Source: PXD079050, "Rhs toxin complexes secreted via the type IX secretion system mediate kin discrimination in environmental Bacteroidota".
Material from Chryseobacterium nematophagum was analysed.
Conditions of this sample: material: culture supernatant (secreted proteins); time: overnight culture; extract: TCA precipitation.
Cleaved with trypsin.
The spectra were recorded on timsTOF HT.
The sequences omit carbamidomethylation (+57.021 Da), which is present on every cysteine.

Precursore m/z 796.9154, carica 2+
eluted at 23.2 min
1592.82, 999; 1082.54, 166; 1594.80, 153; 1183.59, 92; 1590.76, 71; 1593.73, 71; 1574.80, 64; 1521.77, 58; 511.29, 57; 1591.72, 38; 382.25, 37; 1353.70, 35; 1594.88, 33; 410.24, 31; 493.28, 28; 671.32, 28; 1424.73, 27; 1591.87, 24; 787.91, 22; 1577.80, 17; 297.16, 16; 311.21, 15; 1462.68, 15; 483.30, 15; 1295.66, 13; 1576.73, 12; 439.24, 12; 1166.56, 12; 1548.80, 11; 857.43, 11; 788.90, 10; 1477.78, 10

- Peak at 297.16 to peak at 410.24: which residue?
  A gap of 113.08 fits leucine or isoleucine (L/I), residue mass 113.08.

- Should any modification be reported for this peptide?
  No modification to report.

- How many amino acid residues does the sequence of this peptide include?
  It contains 16 residues.

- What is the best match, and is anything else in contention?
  {"APAGITPQSVSNHASR": "99%"}

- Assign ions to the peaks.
  b4+ (297.16), a5+ (382.25), b5+ (410.24), b6-H2O+ (493.28), b6+ (511.29), y6+ (671.32), precursor-H2O++ (787.91), y8+ (857.43), y10+ (1082.54), y11-NH3+ (1166.56), y11+ (1183.59), y13+ (1353.70), y14+ (1424.73), y15+ (1521.77), precursor+ (1592.82)

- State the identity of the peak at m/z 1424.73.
  m/z 1424.73 is y14+: the last 14 residues (AGITPQSVSNHASR), charge 1+.

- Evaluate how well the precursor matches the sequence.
  Calculation gives m/z 796.9106, hence an error of +6.0 ppm.